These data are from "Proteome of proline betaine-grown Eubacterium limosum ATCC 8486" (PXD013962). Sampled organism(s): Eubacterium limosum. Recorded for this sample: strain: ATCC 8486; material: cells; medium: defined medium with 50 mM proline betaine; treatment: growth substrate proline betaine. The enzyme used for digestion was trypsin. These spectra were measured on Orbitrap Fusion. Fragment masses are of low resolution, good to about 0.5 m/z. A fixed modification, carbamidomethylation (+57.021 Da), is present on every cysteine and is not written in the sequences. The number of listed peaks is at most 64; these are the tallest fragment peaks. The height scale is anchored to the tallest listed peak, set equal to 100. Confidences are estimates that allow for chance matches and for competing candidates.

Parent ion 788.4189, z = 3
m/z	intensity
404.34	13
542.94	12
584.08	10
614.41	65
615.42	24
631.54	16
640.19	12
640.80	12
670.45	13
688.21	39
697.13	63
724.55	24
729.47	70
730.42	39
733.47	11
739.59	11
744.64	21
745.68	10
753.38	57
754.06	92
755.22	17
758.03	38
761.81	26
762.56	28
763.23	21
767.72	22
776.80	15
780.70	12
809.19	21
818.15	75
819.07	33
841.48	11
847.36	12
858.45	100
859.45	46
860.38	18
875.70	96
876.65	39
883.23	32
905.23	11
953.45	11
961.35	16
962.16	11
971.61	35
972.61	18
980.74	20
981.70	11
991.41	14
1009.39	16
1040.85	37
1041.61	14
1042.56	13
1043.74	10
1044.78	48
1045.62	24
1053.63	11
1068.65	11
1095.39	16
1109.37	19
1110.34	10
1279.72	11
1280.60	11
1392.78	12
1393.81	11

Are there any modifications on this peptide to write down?
Nope.

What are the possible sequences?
{"IDDVIDGIHSLTLLEDPLGATR": "confident"}

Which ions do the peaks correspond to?
404.34 = y4, 542.94 = y10++, 614.41 = y6, 615.42 = y6 isotope, 631.54 = b12-H2O++, 688.21 = b13-H2O++, 697.13 = b13++, 729.47 = y7, 730.42 = y7 isotope, 744.64 = b14-H2O++, 753.38 = b14++, 809.19 = b15-H2O++, 818.15 = b15++, 841.48 = b8, 847.36 = y16++, 858.45 = y8, 859.45 = y8 isotope, 875.70 = b16++, 961.35 = y18++, 971.61 = y9, 972.61 = y9 isotope, 980.74 = b18++, 1009.39 = b19++, 1044.78 = b20++, 1095.39 = b21++, 1279.72 = b12, 1280.60 = b12 isotope, 1392.78 = b13, 1393.81 = b13 isotope